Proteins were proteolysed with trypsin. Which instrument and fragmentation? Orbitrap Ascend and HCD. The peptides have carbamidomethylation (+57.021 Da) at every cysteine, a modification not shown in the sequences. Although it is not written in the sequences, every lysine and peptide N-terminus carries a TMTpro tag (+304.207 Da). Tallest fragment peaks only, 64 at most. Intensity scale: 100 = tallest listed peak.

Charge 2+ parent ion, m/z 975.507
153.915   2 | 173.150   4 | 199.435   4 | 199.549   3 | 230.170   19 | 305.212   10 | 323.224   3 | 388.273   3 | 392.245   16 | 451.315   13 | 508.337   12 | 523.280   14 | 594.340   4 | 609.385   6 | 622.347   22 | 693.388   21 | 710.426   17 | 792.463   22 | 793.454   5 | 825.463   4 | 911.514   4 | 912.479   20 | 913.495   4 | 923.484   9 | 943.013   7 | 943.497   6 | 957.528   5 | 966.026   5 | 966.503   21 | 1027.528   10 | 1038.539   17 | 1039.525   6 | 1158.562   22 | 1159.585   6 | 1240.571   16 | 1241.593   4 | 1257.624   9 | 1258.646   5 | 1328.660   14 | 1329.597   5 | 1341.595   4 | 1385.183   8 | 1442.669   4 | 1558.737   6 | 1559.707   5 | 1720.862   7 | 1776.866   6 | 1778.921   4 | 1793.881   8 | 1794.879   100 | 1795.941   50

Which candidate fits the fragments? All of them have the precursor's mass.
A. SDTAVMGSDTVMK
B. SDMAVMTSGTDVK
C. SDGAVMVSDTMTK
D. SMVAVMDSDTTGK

Option D, SMVAVMDSDTTGK. How many b and y ions match? 3 for A, 2 for B, 2 for C and 19 for D.

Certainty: high, 99%
Interpreted peaks: 305.212 -> cleaved tag | 392.245 -> b1 | 451.315 -> y1 | 508.337 -> y2 | 523.280 -> b2 | 609.385 -> y3 | 622.347 -> b3 | 693.388 -> b4 | 710.426 -> y4 | 792.463 -> b5 | 825.463 -> y5 | 912.479 -> y6 | 923.484 -> b6 | 966.503 -> precursor-18(2+) | 1027.528 -> y7 | 1038.539 -> b7 | 1158.562 -> y8 | 1240.571 -> b9 | 1257.624 -> y9 | 1328.660 -> y10 | 1442.669 -> b11 | 1558.737 -> y12